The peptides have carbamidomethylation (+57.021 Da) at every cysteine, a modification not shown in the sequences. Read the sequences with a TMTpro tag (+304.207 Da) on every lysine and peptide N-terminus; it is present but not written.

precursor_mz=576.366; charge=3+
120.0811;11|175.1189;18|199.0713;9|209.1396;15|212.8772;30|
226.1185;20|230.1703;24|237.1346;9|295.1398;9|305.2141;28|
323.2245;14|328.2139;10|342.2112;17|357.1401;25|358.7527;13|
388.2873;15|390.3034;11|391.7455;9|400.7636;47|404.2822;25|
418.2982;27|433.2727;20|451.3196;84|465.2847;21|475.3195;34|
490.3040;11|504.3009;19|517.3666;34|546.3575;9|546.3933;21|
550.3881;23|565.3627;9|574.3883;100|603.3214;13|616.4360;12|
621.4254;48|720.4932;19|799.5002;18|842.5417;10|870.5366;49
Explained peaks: [(451.32, "y1 +K"), (550.39, "y2 +V"), (621.43, "y3 +A"), (720.49, "y4 +V"), (418.30, "b1 +L"), (475.32, "b2 +G"), (574.39, "b3 +V"), (799.50, "b6 +PAG"), (870.54, "b7 +A"), (504.30, "b8 2+ +H"), (390.30, "a1"), (546.39, "a3"), (842.54, "a7"), (209.14, "HV-CO internal"), (226.12, "PAG internal"), (237.13, "HV internal"), (305.21, "whole tag")]
Rank 1: LGVPAGAHVAVK (prob. 0.99)
Calculated mass: 1726.0751 Da
Intensity explained: 57%
Bonds covered: 9 of 11
Protein: Polynucleotide 5'-hydroxyl-kinase NOL9 (Nol9, A0A8I5YBW7)
Protein positions: 64-75
Taxon: Rattus norvegicus
Neutral mass: 1726.076 Da
Order not fixed by the main ion series: P4-G6

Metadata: Material from Rattus norvegicus was analysed. Experimental condition: material: whole brain. The enzyme used for digestion was trypsin. The measurements used Orbitrap Fusion as the mass spectrometer and HCD for fragmentation.